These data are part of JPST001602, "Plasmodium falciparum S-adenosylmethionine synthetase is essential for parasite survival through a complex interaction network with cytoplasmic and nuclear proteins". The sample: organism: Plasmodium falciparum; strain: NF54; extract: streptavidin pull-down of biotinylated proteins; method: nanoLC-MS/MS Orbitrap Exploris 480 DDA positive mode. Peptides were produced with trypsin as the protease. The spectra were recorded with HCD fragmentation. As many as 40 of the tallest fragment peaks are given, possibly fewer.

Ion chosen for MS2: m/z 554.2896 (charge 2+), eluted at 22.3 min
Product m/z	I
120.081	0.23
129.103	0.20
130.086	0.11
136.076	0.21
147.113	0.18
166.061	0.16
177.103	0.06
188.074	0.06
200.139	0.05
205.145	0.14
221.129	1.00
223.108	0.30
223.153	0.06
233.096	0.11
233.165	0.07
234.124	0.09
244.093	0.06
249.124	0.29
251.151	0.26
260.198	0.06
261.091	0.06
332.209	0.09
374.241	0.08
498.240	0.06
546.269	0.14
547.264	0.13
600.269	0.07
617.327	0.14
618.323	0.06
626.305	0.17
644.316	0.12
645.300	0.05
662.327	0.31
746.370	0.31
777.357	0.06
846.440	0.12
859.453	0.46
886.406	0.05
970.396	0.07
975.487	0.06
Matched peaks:
* 120.081 = immonium F
* 129.103 = y1-H2O
* 130.086 = y1-NH3
* 147.113 = y1
* 221.129 = a2
* 244.093 = internal EN
* 249.124 = b2
* 260.198 = y2
* 374.241 = y3
* 617.327 = y5
* 746.370 = y6
* 859.453 = y7
Potential peptides:
  TFIENENIK (confidence 99%)
PTMs: none
Molecular formula: C49H78N12O17
Calculated mass: 1106.5608 Da
Mass error: +3.5 ppm
Bonds covered: 6 of 8
Precursor neutral mass: 1106.565 Da
Stretches of unproven order: T1-F2, N5-E6